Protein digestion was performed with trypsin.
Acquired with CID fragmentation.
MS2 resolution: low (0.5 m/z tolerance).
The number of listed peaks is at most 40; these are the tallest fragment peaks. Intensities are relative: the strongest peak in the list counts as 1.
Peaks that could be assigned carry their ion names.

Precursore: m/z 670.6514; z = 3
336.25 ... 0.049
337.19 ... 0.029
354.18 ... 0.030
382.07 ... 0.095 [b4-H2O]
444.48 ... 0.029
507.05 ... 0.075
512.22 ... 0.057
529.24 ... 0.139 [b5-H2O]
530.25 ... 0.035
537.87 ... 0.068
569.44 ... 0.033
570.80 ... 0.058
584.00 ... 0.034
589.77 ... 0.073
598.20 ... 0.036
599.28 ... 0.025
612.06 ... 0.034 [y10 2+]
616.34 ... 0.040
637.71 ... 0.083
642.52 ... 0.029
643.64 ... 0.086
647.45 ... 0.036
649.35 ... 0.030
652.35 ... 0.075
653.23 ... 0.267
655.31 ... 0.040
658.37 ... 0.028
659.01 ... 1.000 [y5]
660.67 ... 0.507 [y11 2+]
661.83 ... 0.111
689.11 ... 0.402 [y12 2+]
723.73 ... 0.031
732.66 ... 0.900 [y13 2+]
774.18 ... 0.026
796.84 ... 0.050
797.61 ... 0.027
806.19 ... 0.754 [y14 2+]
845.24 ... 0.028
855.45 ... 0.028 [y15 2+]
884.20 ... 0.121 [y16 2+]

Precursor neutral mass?
M = (m/z − 1.00728) × 3 = 2008.932 Da.

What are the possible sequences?
ENGVM[Oxidation]SGPPLSEHNLEQR
Posterior probability: 99%

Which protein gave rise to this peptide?
Plastin-3 (CGI_10020447, K1R2D6), residues 209 to 226 (not unique: other genes encoding it, 4).